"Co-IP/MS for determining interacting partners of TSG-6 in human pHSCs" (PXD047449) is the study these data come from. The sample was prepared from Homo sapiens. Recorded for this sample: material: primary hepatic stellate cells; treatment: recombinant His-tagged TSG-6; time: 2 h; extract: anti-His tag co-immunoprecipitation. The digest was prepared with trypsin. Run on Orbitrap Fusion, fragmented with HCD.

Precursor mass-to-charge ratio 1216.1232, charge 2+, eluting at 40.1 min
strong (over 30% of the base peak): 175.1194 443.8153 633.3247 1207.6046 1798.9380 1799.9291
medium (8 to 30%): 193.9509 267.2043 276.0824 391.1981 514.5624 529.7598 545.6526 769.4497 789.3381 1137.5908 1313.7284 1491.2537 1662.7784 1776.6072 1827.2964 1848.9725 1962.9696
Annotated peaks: 175.1194 is y1+ | 391.1981 is y3+ | 633.3247 is y5+ | 1662.7784 is y14+ | 769.4497 is b6+ | 1313.7284 is b11+ | 1798.9380 is b15+ | 1207.6046 is p-NH3++ | 1799.9291 is b15+ iso1
Proposed sequence: KIRELESQISELQEDLESER
Match probability: 90%
Precursor mass error: +3.3 ppm | Backbone bonds with an ion: 5 of 19 | Organism: Homo sapiens | Stretches of unproven order: K1-E6, S7-E11, L12-D15, L16-E17, S18-E19